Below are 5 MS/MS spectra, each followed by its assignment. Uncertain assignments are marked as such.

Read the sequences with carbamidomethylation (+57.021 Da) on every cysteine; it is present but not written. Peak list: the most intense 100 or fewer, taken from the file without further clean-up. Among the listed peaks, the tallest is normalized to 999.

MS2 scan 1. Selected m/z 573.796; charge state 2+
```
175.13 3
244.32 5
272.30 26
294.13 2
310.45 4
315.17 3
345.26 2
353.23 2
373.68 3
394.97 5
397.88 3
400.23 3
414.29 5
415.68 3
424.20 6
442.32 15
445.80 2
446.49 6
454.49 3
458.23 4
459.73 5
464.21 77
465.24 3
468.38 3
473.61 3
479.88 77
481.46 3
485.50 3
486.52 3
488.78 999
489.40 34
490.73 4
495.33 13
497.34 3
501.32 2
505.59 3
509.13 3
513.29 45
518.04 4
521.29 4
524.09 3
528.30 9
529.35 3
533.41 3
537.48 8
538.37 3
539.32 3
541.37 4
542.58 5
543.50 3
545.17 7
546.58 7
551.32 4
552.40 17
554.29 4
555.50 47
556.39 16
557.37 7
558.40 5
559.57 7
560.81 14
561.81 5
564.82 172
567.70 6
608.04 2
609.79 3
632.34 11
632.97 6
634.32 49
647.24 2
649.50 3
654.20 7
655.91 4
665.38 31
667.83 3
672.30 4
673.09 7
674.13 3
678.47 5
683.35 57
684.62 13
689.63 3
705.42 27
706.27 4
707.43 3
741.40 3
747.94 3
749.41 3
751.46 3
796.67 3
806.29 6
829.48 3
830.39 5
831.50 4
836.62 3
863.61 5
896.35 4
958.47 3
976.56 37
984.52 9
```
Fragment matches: nothing assigned
Sequence: none found

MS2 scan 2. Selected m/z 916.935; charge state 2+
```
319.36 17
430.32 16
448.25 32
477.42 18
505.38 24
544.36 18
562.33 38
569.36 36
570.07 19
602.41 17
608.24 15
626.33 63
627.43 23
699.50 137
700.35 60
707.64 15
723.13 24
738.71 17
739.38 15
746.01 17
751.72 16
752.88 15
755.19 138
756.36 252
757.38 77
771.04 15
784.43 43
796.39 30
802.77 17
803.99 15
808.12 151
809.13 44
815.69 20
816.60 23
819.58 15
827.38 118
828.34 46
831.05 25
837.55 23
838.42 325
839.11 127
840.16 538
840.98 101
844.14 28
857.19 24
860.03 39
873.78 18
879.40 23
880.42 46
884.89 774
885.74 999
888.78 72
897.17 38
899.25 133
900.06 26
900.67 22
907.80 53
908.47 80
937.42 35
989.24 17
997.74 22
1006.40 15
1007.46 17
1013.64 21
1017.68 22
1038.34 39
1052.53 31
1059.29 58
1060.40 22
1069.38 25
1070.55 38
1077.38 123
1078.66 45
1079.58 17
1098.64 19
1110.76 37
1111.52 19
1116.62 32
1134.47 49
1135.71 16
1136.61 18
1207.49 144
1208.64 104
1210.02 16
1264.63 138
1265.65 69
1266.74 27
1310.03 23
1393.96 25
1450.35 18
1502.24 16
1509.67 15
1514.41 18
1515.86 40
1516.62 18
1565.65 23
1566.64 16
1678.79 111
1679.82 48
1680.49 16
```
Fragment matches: y4 (448.25) | y5 (505.38) | y7 (699.50) | y8 (756.36) | y9 (827.38) | y13 (1207.49) | y14 (1264.63) | y16^2+ (755.19) | y17 (1565.65) | y18 (1678.79) | y18^2+ (840.16) | b6 (569.36) | b7 (626.33) | b12 (1077.38) | b13 (1134.47) | b13-18 (1116.62) | b7 iso1 (627.43) | y7 iso1 (700.35) | y8 iso1 (757.38) | y9 iso1 (828.34) | y13 iso1 (1208.64) | y14 iso1 (1265.65) | y17 iso1 (1566.64) | y18 iso1 (1679.82)
Sequence: GPP[Oxidation]GPM[Oxidation]GPP[Oxidation]GLAGPPGESGR
Reliability: 70%
Competing matches: GPP[Oxidation]GP[Oxidation]MGPP[Oxidation]GLAGPPGESGR [15%]; GPP[Oxidation]GPM[Oxidation]GP[Oxidation]PGLAGPPGESGR [5%]; GPPGP[Oxidation]M[Oxidation]GPP[Oxidation]GLAGPPGESGR [5%]
Too few site-determining ions to place the modification firmly.

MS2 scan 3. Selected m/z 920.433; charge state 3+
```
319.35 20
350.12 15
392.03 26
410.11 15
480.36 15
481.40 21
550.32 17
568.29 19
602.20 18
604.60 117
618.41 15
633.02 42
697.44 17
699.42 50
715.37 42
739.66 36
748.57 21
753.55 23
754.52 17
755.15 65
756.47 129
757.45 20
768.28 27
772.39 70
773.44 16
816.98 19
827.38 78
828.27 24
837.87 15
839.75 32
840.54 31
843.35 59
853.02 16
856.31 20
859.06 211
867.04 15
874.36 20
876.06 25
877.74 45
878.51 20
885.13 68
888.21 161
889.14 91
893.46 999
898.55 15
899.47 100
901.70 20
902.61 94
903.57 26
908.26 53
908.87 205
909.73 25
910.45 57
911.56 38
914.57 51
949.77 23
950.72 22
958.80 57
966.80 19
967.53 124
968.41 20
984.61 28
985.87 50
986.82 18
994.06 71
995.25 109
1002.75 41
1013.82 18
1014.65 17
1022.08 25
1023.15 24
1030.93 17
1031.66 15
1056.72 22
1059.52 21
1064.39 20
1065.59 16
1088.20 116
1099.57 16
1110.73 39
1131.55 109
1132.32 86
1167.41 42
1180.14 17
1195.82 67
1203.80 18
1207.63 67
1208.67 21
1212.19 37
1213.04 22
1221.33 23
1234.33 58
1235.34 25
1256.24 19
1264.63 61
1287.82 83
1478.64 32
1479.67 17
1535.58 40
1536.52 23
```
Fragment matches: y3 (319.35) | y7 (715.37) | y8 (772.39) | y9 (843.35) | y12 (1110.73) | y13 (1207.63) | y13^2+ (604.60) | y19^2+ (888.21) | y21^2+ (995.25) | y22^2+ (1059.52) | y23^2+ (1088.20) | y24^2+ (1131.55) | y26^2+ (1195.82) | y28^2+ (1287.82) | y28^3+ (859.06) | b11 (984.61) | b16^2+ (748.57) | b20^2+ (902.61) | b27^2+ (1221.33) | b10-17 (910.45) | b11-17 (967.53) | b20-18^2+ (893.46) | a10 (899.47) | y8 iso1 (773.44) | b10-17 iso1 (911.56) | b11-17 iso1 (968.41) | y13 iso1 (1208.67)
Sequence: QGPSGASGERGPPGP[Oxidation]M[Oxidation]GPPGLAGP[Oxidation]PGESGR
Reliability: 15%
Competing matches: QGPSGASGERGPPGP[Oxidation]M[Oxidation]GPP[Oxidation]GLAGPPGESGR [15%]; QGPSGASGERGPP[Oxidation]GPM[Oxidation]GPP[Oxidation]GLAGPPGESGR [10%]; QGPSGASGERGPP[Oxidation]GP[Oxidation]MGPP[Oxidation]GLAGPPGESGR [10%]; none of these [50%]
Too few site-determining ions to place the modification firmly.

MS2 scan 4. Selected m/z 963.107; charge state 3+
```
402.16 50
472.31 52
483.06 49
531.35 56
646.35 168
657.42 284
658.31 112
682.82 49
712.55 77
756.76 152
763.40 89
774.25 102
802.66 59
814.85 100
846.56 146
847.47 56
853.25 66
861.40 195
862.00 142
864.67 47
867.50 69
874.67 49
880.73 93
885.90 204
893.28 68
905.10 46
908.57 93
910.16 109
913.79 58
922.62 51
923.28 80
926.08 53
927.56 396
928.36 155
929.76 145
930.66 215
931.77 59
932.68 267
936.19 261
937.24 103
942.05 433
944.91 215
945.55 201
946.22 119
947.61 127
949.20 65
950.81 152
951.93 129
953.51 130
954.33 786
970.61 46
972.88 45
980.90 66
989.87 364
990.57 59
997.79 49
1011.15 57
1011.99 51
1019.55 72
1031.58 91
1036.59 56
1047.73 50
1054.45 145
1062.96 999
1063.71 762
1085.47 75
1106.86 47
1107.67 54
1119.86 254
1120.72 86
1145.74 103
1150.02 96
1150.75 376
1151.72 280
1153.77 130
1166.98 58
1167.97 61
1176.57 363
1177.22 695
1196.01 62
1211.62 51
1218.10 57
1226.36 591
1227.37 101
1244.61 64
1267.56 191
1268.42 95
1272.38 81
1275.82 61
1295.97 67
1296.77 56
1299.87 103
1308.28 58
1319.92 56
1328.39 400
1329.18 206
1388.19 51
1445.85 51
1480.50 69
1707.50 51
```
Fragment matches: nothing assigned
Sequence: no confident match

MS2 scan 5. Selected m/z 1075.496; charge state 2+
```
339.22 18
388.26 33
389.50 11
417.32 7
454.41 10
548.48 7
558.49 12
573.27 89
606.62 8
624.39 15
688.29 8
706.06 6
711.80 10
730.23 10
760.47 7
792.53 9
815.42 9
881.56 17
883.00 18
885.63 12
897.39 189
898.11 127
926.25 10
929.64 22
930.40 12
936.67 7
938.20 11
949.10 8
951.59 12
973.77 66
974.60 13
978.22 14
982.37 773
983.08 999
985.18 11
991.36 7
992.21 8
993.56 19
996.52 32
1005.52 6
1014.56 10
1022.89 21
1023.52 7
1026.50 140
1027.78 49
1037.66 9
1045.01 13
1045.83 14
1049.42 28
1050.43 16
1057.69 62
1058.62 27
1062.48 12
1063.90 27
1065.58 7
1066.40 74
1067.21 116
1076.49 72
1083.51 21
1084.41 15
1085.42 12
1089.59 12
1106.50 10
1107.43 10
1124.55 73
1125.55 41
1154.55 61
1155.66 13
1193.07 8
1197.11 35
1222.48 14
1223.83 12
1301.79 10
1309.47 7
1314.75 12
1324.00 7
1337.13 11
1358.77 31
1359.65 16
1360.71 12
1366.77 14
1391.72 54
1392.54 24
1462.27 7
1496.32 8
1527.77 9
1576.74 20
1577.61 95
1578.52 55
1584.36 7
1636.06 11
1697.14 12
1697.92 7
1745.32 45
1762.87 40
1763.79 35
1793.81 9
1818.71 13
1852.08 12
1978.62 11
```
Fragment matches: y4 (388.26) | y6 (573.27) | y10 (929.64) | y11 (1026.50) | y12 (1083.51) | y13 (1154.55) | y15 (1358.77) | y20^2+ (897.39) | y22^2+ (982.37) | b11 (996.52) | b13 (1124.55) | b16 (1391.72) | b18 (1577.61) | b20 (1762.87) | b12-18 (1049.42) | b12-18 iso1 (1050.43) | y12 iso1 (1084.41) | b13 iso1 (1125.55) | y13 iso1 (1155.66) | y15 iso1 (1359.65) | b16 iso1 (1392.54) | b18 iso1 (1578.52) | b20 iso1 (1763.79)
Sequence: GEP[Oxidation]GPP[Oxidation]GPAGFAGPP[Oxidation]GADGQP[Oxidation]GAK
Reliability: 40%
Competing matches: GEP[Oxidation]GP[Oxidation]PGPAGFAGPP[Oxidation]GADGQP[Oxidation]GAK [20%]; GEP[Oxidation]GPPGP[Oxidation]AGFAGPP[Oxidation]GADGQP[Oxidation]GAK [15%]; GEP[Oxidation]GPP[Oxidation]GPAGFAGP[Oxidation]PGADGQP[Oxidation]GAK [10%]
Too few site-determining ions to place the modification firmly.

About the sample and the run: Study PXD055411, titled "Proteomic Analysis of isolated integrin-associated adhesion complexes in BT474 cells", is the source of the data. This one is from Homo sapiens. Integrin-associated adhesion complexes were isolated from HER2-positive BT474 breast cancer cells plated on different extracellular matrix substrates (fibronectin, collagen, latency-associated peptide) and analysed by proteomics. The study relates to adhesion and receptor trafficking in the context of trastuzumab response, with repeated independent experiments each run as several fractions. Analysis was carried out on LTQ FT. Fragment m/z values are accurate only to about 0.5.